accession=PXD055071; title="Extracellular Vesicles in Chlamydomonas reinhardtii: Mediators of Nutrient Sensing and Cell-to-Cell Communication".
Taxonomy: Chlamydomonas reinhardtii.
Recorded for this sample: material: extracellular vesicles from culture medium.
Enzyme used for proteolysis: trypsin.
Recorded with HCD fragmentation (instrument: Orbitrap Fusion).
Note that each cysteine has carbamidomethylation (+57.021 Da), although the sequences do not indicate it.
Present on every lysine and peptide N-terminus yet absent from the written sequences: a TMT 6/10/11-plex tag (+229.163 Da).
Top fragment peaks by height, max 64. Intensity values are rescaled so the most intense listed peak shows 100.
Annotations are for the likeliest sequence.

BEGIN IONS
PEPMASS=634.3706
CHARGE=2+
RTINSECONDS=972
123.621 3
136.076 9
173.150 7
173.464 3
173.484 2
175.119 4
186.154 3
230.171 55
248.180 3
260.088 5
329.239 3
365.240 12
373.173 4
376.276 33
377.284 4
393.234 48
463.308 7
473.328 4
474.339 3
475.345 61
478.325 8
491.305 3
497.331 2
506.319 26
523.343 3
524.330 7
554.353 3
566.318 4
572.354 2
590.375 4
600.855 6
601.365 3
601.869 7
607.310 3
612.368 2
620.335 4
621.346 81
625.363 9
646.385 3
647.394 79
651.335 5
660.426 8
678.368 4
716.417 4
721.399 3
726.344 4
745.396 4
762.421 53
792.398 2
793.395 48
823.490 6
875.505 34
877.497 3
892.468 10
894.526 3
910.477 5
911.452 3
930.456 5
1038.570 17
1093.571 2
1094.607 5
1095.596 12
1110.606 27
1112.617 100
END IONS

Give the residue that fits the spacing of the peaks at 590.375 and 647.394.
Peak-to-peak difference 57.019; matches glycine (G), residue mass 57.021.

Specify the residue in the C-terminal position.
Lysine, symbol K.

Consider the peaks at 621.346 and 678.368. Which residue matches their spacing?
The gap amounts to 57.022; the matching residue is glycine (G) at residue mass 57.021.

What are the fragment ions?
376.276: y1
475.345: y2
590.375: y3
647.394: y4
762.421: y5
875.505: y6
393.234: b1
506.319: b2
621.346: b3
678.368: b4
793.395: b5
892.468: b6
745.396: y5-NH3
365.240: a1
478.325: a2
625.363: precursor-H2O 2+
136.076: immonium Y
230.171: intact tag

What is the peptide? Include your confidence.
YIDGDVK [firm, 99%]